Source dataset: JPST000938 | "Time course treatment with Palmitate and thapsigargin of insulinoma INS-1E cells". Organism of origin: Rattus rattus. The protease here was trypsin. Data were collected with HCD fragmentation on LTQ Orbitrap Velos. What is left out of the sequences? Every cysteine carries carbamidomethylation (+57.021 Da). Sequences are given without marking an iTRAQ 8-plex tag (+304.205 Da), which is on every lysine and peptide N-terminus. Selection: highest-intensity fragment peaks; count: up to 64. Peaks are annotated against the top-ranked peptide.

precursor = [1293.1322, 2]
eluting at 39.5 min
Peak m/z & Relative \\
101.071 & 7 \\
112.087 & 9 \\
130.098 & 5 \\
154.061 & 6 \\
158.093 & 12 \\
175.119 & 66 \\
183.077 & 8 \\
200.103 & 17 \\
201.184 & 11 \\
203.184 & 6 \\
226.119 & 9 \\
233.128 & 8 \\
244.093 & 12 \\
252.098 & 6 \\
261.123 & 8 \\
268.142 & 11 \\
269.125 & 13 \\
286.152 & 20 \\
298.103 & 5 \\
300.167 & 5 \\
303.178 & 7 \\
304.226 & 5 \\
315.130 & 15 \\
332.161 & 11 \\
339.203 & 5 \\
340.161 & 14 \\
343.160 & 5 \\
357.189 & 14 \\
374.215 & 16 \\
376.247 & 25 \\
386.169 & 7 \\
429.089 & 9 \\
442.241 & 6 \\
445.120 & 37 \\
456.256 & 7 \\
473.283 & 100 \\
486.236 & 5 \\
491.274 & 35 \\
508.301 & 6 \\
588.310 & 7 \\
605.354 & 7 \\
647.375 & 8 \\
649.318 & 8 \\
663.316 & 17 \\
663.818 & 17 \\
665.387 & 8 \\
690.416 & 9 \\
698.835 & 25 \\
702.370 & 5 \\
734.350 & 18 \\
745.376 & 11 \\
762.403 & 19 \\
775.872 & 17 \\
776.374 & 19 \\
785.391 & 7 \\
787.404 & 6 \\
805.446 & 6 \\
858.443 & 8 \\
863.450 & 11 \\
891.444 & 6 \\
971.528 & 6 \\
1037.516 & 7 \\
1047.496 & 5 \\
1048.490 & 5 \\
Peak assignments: {"175.119": "y1", "303.178": "y2", "374.215": "y3", "473.283": "y4", "588.310": "y5", "787.404": "y7", "858.443": "y8", "971.528": "y9", "376.247": "b1", "491.274": "b2", "647.375": "b3", "762.403": "b4", "891.444": "b5", "698.835": "b10^2+", "734.350": "b11^2+", "158.093": "y1-NH3", "286.152": "y2-NH3", "357.189": "y3-NH3", "456.256": "y4-NH3", "745.376": "b4-NH3", "1047.496": "b7-H2O", "1048.490": "b7-NH3", "863.450": "a5", "200.103": "internal-AQ", "233.128": "internal-PY-CO", "244.093": "internal-QD", "261.123": "internal-PY", "315.130": "internal-AQD", "332.161": "internal-PYA", "343.160": "internal-QDV", "386.169": "internal-AAQD", "663.316": "internal-PYAAM(+15.99)L", "101.071": "imm. Q", "112.087": "imm. R-NH3"}
Best hit: ADRDESSPYAAM(+15.99)LAAQDVAQR
Match confidence: almost certain, 99%
Error: +0.2 ppm | Protein match: Small ribosomal subunit protein uS11 (Rps14, P13471) | Precursor neutral mass: 2584.250 Da | Order not fixed by the main ion series: S6-A10, A15-Q16